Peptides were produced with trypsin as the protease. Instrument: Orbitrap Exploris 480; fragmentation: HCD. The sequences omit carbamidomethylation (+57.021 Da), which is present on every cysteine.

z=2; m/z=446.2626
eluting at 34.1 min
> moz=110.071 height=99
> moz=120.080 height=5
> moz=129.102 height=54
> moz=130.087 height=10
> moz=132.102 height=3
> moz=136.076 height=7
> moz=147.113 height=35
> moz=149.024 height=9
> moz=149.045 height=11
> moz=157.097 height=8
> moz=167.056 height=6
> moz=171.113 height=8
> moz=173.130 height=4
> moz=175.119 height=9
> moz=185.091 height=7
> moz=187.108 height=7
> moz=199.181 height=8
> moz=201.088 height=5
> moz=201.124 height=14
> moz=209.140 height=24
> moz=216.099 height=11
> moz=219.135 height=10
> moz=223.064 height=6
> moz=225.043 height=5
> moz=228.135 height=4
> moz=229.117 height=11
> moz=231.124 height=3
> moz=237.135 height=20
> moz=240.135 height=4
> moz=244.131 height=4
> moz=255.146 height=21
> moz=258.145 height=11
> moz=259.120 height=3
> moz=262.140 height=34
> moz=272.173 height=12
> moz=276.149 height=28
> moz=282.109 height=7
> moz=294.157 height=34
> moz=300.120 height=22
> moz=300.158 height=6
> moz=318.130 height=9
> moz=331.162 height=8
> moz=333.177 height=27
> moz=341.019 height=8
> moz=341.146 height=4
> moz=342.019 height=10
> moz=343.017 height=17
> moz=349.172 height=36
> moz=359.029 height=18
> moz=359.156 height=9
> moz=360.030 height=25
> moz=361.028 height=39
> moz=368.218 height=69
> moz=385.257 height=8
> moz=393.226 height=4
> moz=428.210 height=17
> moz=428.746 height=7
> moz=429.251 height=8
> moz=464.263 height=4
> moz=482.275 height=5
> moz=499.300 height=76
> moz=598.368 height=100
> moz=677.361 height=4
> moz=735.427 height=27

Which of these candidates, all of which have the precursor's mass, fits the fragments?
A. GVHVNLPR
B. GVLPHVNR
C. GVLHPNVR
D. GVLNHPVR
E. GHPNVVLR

Answer: A
The number of matched b and y ions is 10 for A, 4 for B, 4 for C, 4 for D and 1 for E.

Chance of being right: 99%
Peak identities: 110.071: imm H; 129.102: a2; 157.097: b2; 175.119: y1; 209.140: VH-CO internal; 228.135: NL internal; 237.135: VH internal; 255.146: y2-NH3; 272.173: y2; 276.149: b3-H2O; 294.157: b3; 368.218: y6(2+); 385.257: y3; 393.226: b4; 464.263: HVNL internal; 482.275: y4-NH3; 499.300: y4; 598.368: y5; 735.427: y6